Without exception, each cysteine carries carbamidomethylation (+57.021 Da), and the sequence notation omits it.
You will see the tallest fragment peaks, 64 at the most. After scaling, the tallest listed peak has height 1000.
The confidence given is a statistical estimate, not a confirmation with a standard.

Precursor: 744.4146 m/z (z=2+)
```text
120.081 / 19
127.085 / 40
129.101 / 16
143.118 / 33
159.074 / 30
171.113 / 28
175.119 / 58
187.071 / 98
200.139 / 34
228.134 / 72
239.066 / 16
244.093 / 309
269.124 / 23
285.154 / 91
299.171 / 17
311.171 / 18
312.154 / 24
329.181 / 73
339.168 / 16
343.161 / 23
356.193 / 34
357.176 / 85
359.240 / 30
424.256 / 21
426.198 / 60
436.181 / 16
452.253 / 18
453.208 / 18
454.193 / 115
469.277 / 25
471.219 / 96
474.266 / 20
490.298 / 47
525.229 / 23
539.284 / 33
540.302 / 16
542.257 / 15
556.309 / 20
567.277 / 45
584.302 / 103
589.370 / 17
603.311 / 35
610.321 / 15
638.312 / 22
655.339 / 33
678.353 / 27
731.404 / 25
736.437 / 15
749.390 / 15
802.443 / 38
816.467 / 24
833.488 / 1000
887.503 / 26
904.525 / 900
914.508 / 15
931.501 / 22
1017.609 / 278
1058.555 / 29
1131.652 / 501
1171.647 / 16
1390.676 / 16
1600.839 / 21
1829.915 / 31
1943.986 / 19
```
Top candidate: DAGLNIAPFVTLTR
Certainty: 99%
Other candidates: -
Mods: none | Formula: C67H110N18O20 | Calculated mass: 1486.8144 Da | Mass error: +0.2 ppm | Matched intensity: 85% | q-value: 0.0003 | Neutral mass: 1486.815 Da | Order not fixed by the main ion series: D1-A2, T11-T13
Matched peaks:
120.08	imm F
143.12	internal GL-CO
159.07	a2+
171.11	internal GL
175.12	y1+
187.07	b2+
200.14	internal LN-CO
228.13	internal LN
244.09	b3+
285.15	internal GLN
299.17	internal NIA
329.18	a4+
339.17	b4-H2O+
356.19	internal AGLN
357.18	b4+
453.21	b5-H2O+
454.19	b5-NH3+
471.22	b5+
490.30	y4+
556.31	a6+
567.28	b6-NH3+
584.30	b6+
589.37	y5+
638.31	b7-NH3+
655.34	b7+
736.44	y6+
816.47	y7-NH3+
833.49	y7+
887.50	y8-NH3+
904.53	y8+
1017.61	y9+
1131.65	y10+

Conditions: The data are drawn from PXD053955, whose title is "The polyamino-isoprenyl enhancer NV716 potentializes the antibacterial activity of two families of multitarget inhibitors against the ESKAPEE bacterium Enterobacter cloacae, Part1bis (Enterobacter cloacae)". Sample organism: Enterobacter cloacae. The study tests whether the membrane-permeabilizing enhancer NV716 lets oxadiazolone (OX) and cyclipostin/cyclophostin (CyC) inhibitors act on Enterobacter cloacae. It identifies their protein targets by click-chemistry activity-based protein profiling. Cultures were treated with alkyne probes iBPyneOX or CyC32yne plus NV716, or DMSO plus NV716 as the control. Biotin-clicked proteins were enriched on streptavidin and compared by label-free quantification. Sample conditions: strain: ATCC 23355; material: cell lysate; extract: streptavidin enrichment of click-labelled proteins. The sample was digested using trypsin. Acquisition instrument: Q Exactive Plus. Where isotope peaks gave a fragment's charge, it was converted to its singly charged m/z.